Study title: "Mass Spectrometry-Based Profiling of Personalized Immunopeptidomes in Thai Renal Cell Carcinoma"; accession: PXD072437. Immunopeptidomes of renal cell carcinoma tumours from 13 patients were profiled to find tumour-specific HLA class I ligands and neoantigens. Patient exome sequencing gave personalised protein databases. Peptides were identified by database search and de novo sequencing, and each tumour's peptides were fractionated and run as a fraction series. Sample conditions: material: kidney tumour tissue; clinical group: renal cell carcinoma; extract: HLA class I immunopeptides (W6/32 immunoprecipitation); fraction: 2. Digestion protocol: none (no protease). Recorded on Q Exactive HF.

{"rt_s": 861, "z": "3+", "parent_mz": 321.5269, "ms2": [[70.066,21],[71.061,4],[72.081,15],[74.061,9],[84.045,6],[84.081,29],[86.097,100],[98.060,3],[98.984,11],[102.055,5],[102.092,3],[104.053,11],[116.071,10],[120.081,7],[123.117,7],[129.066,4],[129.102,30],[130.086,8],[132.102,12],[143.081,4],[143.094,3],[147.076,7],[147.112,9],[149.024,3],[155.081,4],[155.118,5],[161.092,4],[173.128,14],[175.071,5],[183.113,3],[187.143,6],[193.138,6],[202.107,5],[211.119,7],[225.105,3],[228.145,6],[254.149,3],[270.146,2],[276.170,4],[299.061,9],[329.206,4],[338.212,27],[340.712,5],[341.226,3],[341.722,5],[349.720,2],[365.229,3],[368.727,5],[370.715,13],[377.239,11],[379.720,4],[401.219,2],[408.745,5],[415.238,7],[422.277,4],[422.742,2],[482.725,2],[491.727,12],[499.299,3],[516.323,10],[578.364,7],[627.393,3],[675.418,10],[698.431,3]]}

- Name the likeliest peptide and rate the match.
  SSLPGVFKK
Assignment confidence: 95%
Other possibilities: none

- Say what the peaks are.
  86.10 immonium L/I | 129.10 y1-H2O | 84.08 immonium K-NH3 | 338.21 y6++ | 70.07 immonium P | 72.08 immonium V | 675.42 y6 | 74.06 y1++ | 147.11 y1 | 130.09 y1-NH3 | 147.08 a2 | 120.08 immonium F | 578.36 y5 | 175.07 b2 | 422.28 y3 | 155.08 internal PG | 276.17 internal FK | 254.15 internal PGV | 401.22 internal PGVF | 270.15 b3-H2O